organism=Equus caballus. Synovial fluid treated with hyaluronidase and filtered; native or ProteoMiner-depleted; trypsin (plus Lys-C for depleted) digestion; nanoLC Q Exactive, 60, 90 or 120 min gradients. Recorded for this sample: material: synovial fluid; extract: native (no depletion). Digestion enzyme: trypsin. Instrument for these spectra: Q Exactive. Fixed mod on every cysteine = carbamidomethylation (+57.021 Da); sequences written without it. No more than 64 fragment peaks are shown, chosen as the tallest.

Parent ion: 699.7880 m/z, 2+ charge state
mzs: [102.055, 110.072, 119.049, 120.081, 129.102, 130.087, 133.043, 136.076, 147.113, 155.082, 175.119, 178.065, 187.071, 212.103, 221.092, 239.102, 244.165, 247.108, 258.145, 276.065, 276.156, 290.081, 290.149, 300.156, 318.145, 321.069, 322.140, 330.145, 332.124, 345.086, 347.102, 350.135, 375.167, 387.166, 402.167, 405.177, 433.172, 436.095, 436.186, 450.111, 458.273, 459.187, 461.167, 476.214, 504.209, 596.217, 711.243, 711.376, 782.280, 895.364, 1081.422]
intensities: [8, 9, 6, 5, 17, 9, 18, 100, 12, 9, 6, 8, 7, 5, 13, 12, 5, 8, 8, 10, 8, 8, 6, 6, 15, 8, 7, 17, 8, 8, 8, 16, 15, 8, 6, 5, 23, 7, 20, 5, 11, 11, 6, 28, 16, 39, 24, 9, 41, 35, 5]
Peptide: AT[-18.0106]YGELADCCEK 85% / another sequence or form 15%
Chemical formula: C57H87N15O22S2
Calculated mass: 1397.5592 Da
Bonds covered: 10 of 11
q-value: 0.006
Protein: Albumin (ALB, P35747)
Organism: Equus caballus
Assignments: 102.055 -> imm. E, 129.102 -> y1-18, 130.087 -> y1-17, 133.043 -> imm. C(cam), 136.076 -> imm. Y, 147.113 -> y1, 155.082 -> b2, 187.071 -> internal-GE, 221.092 -> internal-YG, 247.108 -> internal-T[-18.0106]Y, 258.145 -> y2-18, 276.065 -> internal-DC, 276.156 -> y2, 290.081 -> internal-CE, 290.149 -> a3, 300.156 -> internal-GEL, 318.145 -> b3, 321.069 -> internal-CC, 332.124 -> internal-YGE-18, 347.102 -> internal-ADC, 350.135 -> internal-YGE, 375.167 -> b4, 433.172 -> internal-T[-18.0106]YGE, 436.095 -> internal-DCC, 436.186 -> y3, 450.111 -> internal-CCE, 476.214 -> a5, 504.209 -> b5, 596.217 -> y4, 711.243 -> y5, 782.280 -> y6, 895.364 -> y7, 1081.422 -> y9